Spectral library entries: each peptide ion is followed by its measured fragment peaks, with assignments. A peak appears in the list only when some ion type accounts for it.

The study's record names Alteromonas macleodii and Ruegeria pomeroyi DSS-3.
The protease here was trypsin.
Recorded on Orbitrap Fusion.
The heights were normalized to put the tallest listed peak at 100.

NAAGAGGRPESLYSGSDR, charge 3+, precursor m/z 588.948
158.092 58 a2+
169.061 10 b2-NH3+
175.119 42 y1+
186.087 43 b2+
229.131 5 a3+
239.113 6 b3-H2O+
240.097 11 b3-NH3+
257.124 15 b3+
273.118 4 y2-NH3+
314.143 5 b4+
434.198 5 y4+
521.233 14 y5+
555.760 4 y10++
662.312 5 y12++
684.301 7 y6+
690.828 26 y13++
726.338 13 y14++
746.345 4 y15-NH3++
754.858 100 y15++
781.866 5 y16-NH3++
790.376 86 y16++
825.900 5 y17++
826.396 7 y17++ isotope
884.410 8 y8+
1110.505 26 y10+
Match confidence: 99%

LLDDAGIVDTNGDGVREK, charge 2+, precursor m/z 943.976
199.180 39 a2+
227.175 20 b2+
242.149 9 int(AGI)
244.092 11 int(DAG)
302.098 17 int(DDA)
342.202 11 b3+
344.145 13 int(LDD)
357.176 16 int(DAGI)
359.119 20 int(DDAG)
415.182 18 int(LDDA)
432.256 10 y3+
457.229 13 b4+
500.271 7 a5+
528.265 5 b5+
557.292 10 a6+
567.277 10 b6-H2O+
585.287 31 b6+
588.350 55 y5+
595.292 6 y11++
670.377 9 a7+
680.351 10 y13++
698.371 11 b7+
715.865 12 y14++
760.394 12 y7+
773.378 8 y15++
830.891 11 y16++
874.436 13 y8+
935.468 6 precursor-NH3++
958.464 5 y9-NH3+
975.484 51 y9+
1072.502 6 y10-H2O+
1073.488 10 y10-NH3+
1090.511 69 y10+
1171.566 9 y11-H2O+
1172.559 12 y11-NH3+
1189.579 100 y11+
1302.661 19 y12+
1342.666 7 y13-NH3+
1359.686 54 y13+
1430.723 16 y14+
1545.753 9 y15+
1660.776 20 y16+
Match confidence: 99%

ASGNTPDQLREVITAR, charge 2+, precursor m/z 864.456
158.092 4 y1-NH3+
173.092 4 int(TA)
175.119 59 y1+
198.087 5 b3-H2O+
215.139 7 int(IT)
246.156 5 y2+
286.150 4 int(RE)
330.141 6 b4+
330.178 10 y3-NH3+
341.146 5 int(PDQ)
347.205 11 y3+
413.178 11 b5-H2O+
431.189 7 b5+
543.324 100 y9++
559.359 20 y5+
649.364 15 y11++
688.399 5 y6+
699.883 4 y12++
785.427 5 y14++
855.458 34 precursor-H2O++
1085.647 4 y9+
1280.702 30 y11-NH3+
1381.714 11 b13+
1553.791 12 b15+
Match confidence: 99%

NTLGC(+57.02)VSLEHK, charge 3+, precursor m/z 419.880
188.103 34 a2+
216.098 21 b2+
266.161 45 y2-H2O+
284.172 83 y2+
395.203 29 y3-H2O+
413.215 26 y3+
465.229 30 y8++
526.298 32 y4+
595.320 23 y5-H2O+
613.330 100 y5+
694.389 14 y6-H2O+
712.398 42 y6+
929.450 29 y8+
Match confidence: 99%

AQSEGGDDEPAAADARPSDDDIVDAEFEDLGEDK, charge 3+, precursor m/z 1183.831
183.076 47 b2-NH3+
200.102 86 b2+
217.081 14 int(SE)
262.139 23 y2+
269.124 15 b3-H2O+
287.134 23 b3+
398.165 13 b4-H2O+
416.177 10 b4+
448.203 46 y4+
561.286 96 y5+
676.315 30 y6+
805.351 17 y7+
889.315 10 b9+
952.430 35 y8+
1081.459 20 y9+
1118.497 47 y20++
1152.504 54 y10+
1176.012 18 y21++
1211.549 14 y22++
1267.520 40 y11+
1322.570 16 y25-NH3++
1331.096 100 y25++
1366.601 26 y12+
1386.597 11 y26-H2O++
1395.620 24 y26++
1453.106 11 y27++
1479.676 16 y13+
1510.661 22 y28++
1539.161 13 y29++
1567.664 29 y30++
1594.725 17 y14+
1675.709 30 y32++
1709.735 19 y15+
2235.959 11 y20+
Match confidence: 99%